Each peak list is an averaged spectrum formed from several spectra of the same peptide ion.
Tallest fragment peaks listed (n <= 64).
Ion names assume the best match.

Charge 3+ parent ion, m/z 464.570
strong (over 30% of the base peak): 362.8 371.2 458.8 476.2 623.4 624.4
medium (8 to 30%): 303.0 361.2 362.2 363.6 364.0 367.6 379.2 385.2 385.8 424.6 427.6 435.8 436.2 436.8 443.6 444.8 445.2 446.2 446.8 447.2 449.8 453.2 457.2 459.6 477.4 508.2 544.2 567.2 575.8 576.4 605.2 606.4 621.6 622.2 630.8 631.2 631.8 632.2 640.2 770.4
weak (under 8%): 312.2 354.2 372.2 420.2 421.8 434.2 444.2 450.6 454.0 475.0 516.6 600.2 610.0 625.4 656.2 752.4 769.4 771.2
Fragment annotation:
y3 +TLK	361.2
y4 +D	476.2
y6 +FF	770.4
y6²⁺	385.8
y9²⁺ +HEN	575.8
b3 +LQH	379.2
b4 +E	508.2
b5 +N	622.2
b6 +F	769.4
b6²⁺	385.2
b10²⁺ or y5	623.4
y4+i	477.4
Possible peptides:
  LQHENFFDTLK | 99%
Mods: none
Calculated monoisotopic mass: 1390.6881 Da
Explained intensity: 31%
Backbone bonds with an ion: 7 of 10
Stretches of unproven order: L1-Q2, T9-K11

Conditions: Sampled organism(s): Danio rerio. Ions fragmented via CID. The fragment scans are low resolution (about ±0.5 m/z).